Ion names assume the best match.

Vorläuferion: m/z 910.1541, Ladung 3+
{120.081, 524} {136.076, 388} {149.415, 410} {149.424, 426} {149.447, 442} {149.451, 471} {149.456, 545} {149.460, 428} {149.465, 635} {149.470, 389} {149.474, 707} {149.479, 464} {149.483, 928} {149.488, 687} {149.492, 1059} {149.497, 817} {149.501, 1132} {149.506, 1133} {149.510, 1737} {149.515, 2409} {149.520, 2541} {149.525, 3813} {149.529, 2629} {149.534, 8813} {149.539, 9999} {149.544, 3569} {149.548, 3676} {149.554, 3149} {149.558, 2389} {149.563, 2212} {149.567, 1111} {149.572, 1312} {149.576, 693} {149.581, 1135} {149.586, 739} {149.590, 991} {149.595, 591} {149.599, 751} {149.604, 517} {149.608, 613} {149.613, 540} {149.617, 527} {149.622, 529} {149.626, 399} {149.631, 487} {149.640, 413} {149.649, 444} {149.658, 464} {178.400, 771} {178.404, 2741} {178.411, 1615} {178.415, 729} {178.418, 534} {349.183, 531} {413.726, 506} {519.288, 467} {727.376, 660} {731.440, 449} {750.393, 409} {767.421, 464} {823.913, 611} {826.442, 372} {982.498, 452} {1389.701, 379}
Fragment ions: y3 = 349.183; y5 = 519.288; y7 = 731.440; y13 = 1389.701; b4 = 727.376; b5 = 826.442; b7-H2O = 982.498; imm(F) = 120.081
Ranking:
#1 (tmtpro)-M(ox)FAGVSSIILNEDNSVVLGISSR - highly likely, 90%
Calculated monoisotopic mass: 2727.4438 Da | Error: -1.2 ppm | Bonds covered: 6 of 22 | Protein match: Cytoplasmic dynein 1 heavy chain 1 (DYNC1H1, Q14204) | Residues: 1657-1679 | Protein's organism: Homo sapiens | Order not fixed by the main ion series: M1-G4, S6-L10, N11-V16, V17-L18, G19-I20, S21-R23

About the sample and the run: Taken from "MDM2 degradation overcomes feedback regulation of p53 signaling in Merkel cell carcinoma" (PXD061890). The sample derives from Homo sapiens. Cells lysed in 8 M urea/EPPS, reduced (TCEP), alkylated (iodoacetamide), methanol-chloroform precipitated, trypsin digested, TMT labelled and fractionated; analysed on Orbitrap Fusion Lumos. Digestion: trypsin. Recorded with HCD fragmentation (instrument: Orbitrap Fusion Lumos).